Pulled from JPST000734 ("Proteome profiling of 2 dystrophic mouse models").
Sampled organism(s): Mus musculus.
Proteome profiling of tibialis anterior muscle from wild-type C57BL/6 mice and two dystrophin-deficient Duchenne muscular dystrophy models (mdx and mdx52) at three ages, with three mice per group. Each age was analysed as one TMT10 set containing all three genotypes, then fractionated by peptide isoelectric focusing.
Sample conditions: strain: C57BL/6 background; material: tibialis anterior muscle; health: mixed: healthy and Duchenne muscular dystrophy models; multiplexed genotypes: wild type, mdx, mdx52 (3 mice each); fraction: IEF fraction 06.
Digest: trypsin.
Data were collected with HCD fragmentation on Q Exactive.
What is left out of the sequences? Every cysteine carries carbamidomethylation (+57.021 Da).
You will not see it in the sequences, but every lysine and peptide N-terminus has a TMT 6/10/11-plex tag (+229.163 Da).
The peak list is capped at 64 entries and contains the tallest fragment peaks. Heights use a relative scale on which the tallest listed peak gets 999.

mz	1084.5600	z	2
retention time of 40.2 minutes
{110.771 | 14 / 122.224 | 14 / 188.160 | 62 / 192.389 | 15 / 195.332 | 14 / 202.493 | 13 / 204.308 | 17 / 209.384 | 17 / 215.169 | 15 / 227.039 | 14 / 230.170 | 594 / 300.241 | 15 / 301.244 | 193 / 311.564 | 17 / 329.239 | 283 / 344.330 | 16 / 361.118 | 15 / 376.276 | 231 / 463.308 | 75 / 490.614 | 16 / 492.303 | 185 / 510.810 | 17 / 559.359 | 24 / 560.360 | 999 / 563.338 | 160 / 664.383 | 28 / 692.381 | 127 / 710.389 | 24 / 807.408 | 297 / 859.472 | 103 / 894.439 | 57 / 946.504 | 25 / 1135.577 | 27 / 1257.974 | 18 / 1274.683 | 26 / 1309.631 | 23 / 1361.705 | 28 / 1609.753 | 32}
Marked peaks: cleaved tag at 230.170; a1 at 301.244; b1 at 329.239; y1 at 376.276; y2 at 463.308; b2 at 492.303; y3 at 560.360; b3 at 563.338; a4 at 664.383; b4 at 692.381; b5 at 807.408; y6 at 859.472; b6 at 894.439; y7 at 946.504; b9 at 1135.577; y11 at 1274.683; y12 at 1361.705
Proposed peptide: VYAEN[Deamidated]SAGLSSPSDPSK (confidence 99%)
Modified residues: deamidation on N5; Chemical formula: C88[13C]8H152N20[15N]2O34; Explained intensity: 89%; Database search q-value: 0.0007; From protein: Titin (Ttn, A2ASS6); Location: 29620-29636; Measured neutral mass: 2167.105 Da; Residues whose order the peaks leave open: A7-L9, P12-D14